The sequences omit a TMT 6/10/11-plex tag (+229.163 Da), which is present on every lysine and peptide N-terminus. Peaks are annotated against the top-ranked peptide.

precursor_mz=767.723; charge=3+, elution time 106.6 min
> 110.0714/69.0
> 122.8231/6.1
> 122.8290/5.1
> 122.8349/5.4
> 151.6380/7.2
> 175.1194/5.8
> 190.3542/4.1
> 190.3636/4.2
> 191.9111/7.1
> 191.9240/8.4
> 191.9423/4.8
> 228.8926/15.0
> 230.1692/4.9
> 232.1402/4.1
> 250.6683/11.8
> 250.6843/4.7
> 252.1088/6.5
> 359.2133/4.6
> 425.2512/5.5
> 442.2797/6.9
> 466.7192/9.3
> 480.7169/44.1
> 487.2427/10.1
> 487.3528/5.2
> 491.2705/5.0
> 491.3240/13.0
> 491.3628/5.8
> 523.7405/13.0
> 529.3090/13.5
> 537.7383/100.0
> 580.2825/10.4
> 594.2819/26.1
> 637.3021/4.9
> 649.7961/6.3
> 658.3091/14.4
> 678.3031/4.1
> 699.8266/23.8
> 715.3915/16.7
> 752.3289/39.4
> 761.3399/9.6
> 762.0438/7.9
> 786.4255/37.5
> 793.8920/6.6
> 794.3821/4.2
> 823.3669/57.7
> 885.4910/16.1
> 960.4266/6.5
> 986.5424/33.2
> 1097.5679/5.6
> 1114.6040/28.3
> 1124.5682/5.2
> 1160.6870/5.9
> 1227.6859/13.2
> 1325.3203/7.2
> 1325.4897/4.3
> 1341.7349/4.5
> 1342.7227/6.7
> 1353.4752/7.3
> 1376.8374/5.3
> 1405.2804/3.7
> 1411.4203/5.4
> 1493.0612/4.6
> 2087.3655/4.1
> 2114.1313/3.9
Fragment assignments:
y1 +R 175.12
y2 +G 232.14
y4 +PL 442.28
y5 +S 529.31
y6 +W 715.39
y7 +A 786.43
y8 +V 885.49
y9 +T 986.54
y10 +Q 1114.60
y11 +I 1227.69
y12 +N 1341.73
b1 +E 359.21
b3 +YD 637.30
b4 +D 752.33
b5 +A 823.37
b6 +H 960.43
b6^2 480.72
b7^2 +N 537.74
b8^2 +I 594.28
b9^2 +Q 658.31
b12^2 +TVA 793.89
y4-NH3 425.25
y10-NH3 1097.57
b9-NH3^2 649.80
b10-H2O^2 699.83
parent-NH3^3 762.04
int(HN) 252.11
imm. H 110.07
cleaved tag 230.17
Possible peptides:
* EYDDAHNIQTVAWSPLGR (confidence 99%)
Monoisotopic mass: 2300.1388 Da | Share of listed intensity explained: 72% | Bond coverage: 15 of 17 | Protein: Aldo/keto reductase (E6L36_11260, A0A508YPM9) | Position in protein: 172-189 | Protein's organism: Lacticaseibacillus rhamnosus | Precursor neutral mass: 2300.147 Da | Stretches of unproven order: Y2-D3, P15-L16

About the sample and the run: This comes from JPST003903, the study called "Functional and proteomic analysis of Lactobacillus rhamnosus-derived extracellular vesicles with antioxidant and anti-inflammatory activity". The sample analysed here came from Lacticaseibacillus rhamnosus. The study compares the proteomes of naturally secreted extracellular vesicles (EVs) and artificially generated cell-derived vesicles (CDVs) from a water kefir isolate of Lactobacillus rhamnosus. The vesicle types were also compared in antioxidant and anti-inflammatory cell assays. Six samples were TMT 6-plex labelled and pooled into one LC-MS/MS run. Conditions of this sample: strain: BS-Pro-8 (KCTC 15876BP); material: bacterial vesicles (extracellular vesicles and cell-derived vesicles, pooled); method: TMT 6-plex, nano-LC C18, Orbitrap Exploris 480; tmt channels: extracellular vesicles and cell-derived vesicles. Proteins were digested with trypsin. The fragmentation method was HCD.